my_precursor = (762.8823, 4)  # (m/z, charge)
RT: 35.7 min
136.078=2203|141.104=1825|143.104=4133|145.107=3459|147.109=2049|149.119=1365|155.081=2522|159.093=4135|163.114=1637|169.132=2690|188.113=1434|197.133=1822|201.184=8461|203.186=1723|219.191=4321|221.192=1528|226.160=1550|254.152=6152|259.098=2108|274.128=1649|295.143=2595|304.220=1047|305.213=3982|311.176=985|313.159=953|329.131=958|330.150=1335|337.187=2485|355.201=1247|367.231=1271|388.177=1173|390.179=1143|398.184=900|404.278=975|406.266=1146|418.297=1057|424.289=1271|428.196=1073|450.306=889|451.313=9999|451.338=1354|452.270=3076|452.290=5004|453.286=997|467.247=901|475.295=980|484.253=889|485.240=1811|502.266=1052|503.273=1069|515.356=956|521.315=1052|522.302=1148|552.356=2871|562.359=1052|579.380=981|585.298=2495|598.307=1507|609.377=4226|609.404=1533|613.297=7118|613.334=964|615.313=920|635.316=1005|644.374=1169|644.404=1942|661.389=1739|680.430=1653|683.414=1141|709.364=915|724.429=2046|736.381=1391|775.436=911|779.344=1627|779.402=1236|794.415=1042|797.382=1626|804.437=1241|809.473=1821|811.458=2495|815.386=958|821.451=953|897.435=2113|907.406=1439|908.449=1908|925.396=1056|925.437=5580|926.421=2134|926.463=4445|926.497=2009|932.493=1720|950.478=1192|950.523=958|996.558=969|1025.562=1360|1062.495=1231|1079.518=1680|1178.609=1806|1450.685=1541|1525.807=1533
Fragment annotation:
451.313 → y1
226.160 → y1²⁺
552.356 → y2
609.377 → y3
724.429 → y4
811.458 → y5
926.463 → y6
1025.562 → y7
452.290 → b1
709.364 → b3
925.437 → b5
1079.518 → b7
794.415 → y5-NH3
908.449 → y6-H2O
1062.495 → b7-NH3
424.289 → a1
254.152 → int PGV
367.231 → int PGVI
428.196 → int C[Carbamidomethyl]APV
502.266 → int PVGTF
305.213 → tag ion
Possible peptides:
* [iTRAQ8plex]-FC[Carbamidomethyl]PSQ[Deamidated]PGVIC[Carbamidomethyl]APVGTFVDSDGTK[iTRAQ8plex]: doubtful, 30%

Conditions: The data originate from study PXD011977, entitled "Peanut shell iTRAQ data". Sample: Arachis hypogaea. Sample conditions: run type: fraction series; material: shell; extract: high-pH reversed-phase peptide fraction; itraq channels: mixed treatment conditions. The proteins had been digested by trypsin. Tandem mass spectra were obtained on TripleTOF 5600.